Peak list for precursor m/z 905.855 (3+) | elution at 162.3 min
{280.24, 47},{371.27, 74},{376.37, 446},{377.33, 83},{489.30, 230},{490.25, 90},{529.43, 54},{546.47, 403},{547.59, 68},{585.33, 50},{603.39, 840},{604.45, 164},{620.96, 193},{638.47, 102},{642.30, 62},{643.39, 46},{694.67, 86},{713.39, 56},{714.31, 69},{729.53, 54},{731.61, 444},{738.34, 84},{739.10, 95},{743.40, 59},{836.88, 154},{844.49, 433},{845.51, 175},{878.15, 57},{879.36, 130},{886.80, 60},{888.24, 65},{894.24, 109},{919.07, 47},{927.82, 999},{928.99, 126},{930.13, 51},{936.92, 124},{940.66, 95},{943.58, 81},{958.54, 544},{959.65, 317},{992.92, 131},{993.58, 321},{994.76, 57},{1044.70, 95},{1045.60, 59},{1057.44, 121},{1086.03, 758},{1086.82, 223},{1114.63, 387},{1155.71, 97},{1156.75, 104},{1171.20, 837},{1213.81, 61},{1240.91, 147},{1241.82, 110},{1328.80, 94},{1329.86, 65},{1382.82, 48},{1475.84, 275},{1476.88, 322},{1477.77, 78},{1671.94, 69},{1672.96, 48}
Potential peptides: {"[TMT6plex]-LWLTSQPSADFPVTVLQGGIK[TMT6plex]": "99%"}
Molecular formula: C121[13C]8H205N27[15N]2O34
Intensity explained: 71%
Bonds covered: 12 of 20
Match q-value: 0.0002
From protein: Dynein heavy chain 1 (PAPYR_1981, A0ABQ8UXC6)
Location: 3946-3966
Protein's organism: Paratrimastix pyriformis
Neutral mass: 2714.543 Da
Stretches of unproven order: L1-L3, T4-Q6, P7-A9, P12-V13, T14-V15
Peak labels: 376.37 -> y1 | 489.30 -> y2 | 546.47 -> y3 | 603.39 -> y4 | 731.61 -> y5 | 844.49 -> y6 | 1044.70 -> y8 | 1240.91 -> y10 | 620.96 -> y10++ | 694.67 -> y11++ | 879.36 -> y15++ | 642.30 -> b3 | 958.54 -> b6 | 1213.81 -> b9 | 1328.80 -> b10 | 1475.84 -> b11 | 738.34 -> b11++ | 1671.94 -> b13 | 836.88 -> b13++ | 936.92 -> b15++ | 992.92 -> b16++ | 1057.44 -> b17++ | 1086.03 -> b18++ | 585.33 -> y4-H2O | 713.39 -> y5-H2O | 940.66 -> b6-H2O | 729.53 -> b11-H2O++ | 878.15 -> b14-H2O++ | 927.82 -> b15-H2O++ | 943.58 -> y7 or y16++ | 377.33 -> y1 isotope | 490.25 -> y2 isotope | 547.59 -> y3 isotope | 604.45 -> y4 isotope | 845.51 -> y6 isotope | 959.65 -> b6 isotope | 1045.60 -> y8 isotope | 1241.82 -> y10 isotope | 1329.86 -> b10 isotope | 1672.96 -> b13 isotope

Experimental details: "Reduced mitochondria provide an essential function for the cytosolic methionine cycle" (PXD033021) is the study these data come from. Organism: Paratrimastix pyriformis. Sample conditions: material: cells; tmt channels: differential centrifugation subcellular fractions (LOPIT). Enzymatic digestion was performed using trypsin. Fragmentation: CID; instrument: Orbitrap Fusion. The fragment scans are low resolution (about ±0.5 m/z).